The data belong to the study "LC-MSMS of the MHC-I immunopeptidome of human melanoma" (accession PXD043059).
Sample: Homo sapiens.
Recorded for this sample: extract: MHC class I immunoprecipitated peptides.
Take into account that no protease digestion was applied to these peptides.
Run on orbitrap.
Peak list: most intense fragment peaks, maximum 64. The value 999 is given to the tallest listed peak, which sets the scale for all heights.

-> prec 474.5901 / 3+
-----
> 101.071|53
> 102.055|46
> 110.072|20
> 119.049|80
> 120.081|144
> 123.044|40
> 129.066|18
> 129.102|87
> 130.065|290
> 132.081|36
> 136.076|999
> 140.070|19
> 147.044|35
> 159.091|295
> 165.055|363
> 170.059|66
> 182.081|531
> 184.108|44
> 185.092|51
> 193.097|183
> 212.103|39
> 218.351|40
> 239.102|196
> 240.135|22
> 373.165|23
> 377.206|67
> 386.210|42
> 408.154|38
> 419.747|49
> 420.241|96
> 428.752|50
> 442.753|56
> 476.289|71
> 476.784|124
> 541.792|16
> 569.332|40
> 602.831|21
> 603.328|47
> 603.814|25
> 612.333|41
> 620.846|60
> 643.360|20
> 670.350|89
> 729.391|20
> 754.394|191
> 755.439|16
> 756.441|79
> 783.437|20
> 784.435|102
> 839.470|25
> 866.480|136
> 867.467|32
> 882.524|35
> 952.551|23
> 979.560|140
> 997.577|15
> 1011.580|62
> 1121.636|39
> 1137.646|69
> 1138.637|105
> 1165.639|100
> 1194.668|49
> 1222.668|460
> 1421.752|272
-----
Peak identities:
- 182.08: y1
- 239.10: y2
- 386.21: b6++
- 442.75: b7++
- 997.58: b8
- 620.85: b10++
- 212.10: b2-H2O
- 754.39: b6-NH3
- 377.21: b6-H2O++
- 866.48: b7-H2O
- 867.47: b7-NH3
- 979.56: b8-H2O
- 1165.64: b9-H2O
- 1222.67: b10-H2O
- 612.33: b10-NH3++
- 101.07: a1
- 1421.75: prec
- 102.06: Imm-E
- 136.08: Imm-Y
- 159.09: Imm-W
Sequence: QTEKQRIIWGY
Confidence: 99%
Other possibilities: none in contention
Modifications: none
Elemental formula: C65H100N18O18
Calculated mass: 1420.7463 Da
Precursor error: +1.5 ppm
Bonds covered: 5 of 10
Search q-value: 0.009
Taxon: Homo sapiens
Measured neutral mass: 1420.748 Da
Residues the ladder does not order: Q1-R6